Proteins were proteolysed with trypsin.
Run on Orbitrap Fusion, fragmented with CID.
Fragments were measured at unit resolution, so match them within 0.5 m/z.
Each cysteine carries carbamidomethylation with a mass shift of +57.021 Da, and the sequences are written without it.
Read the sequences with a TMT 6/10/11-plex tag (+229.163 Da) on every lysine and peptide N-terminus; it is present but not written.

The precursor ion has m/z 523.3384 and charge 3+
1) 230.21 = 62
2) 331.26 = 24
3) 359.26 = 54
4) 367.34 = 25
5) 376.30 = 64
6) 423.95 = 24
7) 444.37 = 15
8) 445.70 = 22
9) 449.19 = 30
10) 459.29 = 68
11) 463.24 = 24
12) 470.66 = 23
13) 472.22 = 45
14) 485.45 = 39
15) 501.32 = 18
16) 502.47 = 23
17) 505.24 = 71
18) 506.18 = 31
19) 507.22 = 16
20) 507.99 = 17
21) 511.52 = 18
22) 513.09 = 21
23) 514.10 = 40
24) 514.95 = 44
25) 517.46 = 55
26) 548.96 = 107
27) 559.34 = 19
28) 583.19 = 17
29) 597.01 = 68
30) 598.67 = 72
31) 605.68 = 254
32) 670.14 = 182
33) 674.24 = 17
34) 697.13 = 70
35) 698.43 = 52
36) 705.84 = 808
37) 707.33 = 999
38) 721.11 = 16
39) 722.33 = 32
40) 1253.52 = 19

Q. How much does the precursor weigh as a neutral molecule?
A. 1566.993 Da. Working: subtract the proton mass 1.00728 from the m/z, then multiply by 3.

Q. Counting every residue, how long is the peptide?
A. It has 7 residues.

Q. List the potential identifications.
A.
1. EISYLKK (prob. 99%)

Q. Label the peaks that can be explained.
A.
ion	m/z
y6++	605.68
y5++	548.96
y4++	505.24
y1	376.30
parent-H2O+++	517.46
b2	472.22
b4	722.33
y2++	367.34
a1	331.26
y3++	423.95
b3	559.34

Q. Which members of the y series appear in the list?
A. y1, y2, y3, y4, y5 and y6.

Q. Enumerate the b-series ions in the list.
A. b2, b3 and b4.

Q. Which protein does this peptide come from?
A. Poly [ADP-ribose] polymerase 1 (PARP1, P09874), residues 341 to 347.

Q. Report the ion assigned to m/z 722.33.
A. It is b4 at m/z 722.33: the first 4 residues (EISY), charge 1+.